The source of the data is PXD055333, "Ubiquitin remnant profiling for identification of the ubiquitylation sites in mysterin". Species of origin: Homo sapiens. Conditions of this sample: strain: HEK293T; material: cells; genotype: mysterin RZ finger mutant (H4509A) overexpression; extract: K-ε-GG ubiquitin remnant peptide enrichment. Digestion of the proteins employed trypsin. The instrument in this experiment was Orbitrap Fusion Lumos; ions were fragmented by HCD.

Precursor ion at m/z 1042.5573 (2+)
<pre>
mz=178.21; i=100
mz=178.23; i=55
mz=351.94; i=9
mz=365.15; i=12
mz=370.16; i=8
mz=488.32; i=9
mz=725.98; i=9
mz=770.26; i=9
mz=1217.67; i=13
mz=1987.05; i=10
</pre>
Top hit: SNYFLK(+114.04)IIQLLDDYPK, probability 0.60
Measured neutral mass: 2083.100 Da
Fragment matches: 365.15 is b3+, 1217.67 is y10+